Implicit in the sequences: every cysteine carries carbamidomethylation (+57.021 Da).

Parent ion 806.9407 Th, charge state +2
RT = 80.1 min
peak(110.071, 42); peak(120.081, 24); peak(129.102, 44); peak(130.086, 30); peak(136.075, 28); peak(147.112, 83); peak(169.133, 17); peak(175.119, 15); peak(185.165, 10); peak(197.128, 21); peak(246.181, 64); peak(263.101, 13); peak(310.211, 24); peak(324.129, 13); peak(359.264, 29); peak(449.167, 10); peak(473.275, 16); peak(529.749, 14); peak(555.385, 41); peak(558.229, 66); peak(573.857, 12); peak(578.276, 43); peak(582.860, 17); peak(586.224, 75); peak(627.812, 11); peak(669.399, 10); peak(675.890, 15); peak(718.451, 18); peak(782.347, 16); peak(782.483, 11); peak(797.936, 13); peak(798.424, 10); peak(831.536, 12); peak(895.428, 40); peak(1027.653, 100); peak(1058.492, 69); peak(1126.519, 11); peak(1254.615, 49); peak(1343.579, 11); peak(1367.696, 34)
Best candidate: FDADHPVIYPVLVK 0.99
Modifications: none
Molecular formula: C78H117N17O20
Monoisotopic mass: 1611.8661 Da
Intensity explained: 94%
Organism: Marchantia polymorpha
Residues whose order the peaks leave open: F1-D2, A3-D4, P6-V7
Labelled peaks: 147.112 is y1; 246.181 is y2; 359.264 is y3; 555.385 is y5; 718.451 is y6; 831.536 is y7; 1027.653 is y9; 582.860 is y10^2; 675.890 is y12^2; 263.101 is b2; 449.167 is b4; 586.224 is b5; 782.347 is b7; 895.428 is b8; 1058.492 is b9; 529.749 is b9^2; 578.276 is b10^2; 1254.615 is b11; 627.812 is b11^2; 1367.696 is b12; 129.102 is y1-H2O; 130.086 is y1-NH3; 558.229 is a5; 797.936 is precursor-H2O^2; 798.424 is precursor-NH3^2; 169.133 is internal-PV-CO; 197.128 is internal-PV; 310.211 is internal-PVI; 324.129 is internal-ADH; 473.275 is internal-PVIY; 669.399 is internal-PVIYPV; 110.071 is imm. H; 120.081 is imm. F; 136.075 is imm. Y

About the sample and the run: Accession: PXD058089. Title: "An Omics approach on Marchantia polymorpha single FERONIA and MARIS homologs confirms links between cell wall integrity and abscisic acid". The origin of the sample is Marchantia polymorpha. Conditions of this sample: run type: fraction series; material: thallus with rhizoids; pooled conditions: Tak-1, Tak-2, Mpfer-1, Mpmri-1; extract: strong cation exchange fractionation; fraction: SCX fraction 7. Cleavage enzyme: trypsin. Note that the data were acquired on Q Exactive Plus with HCD fragmentation.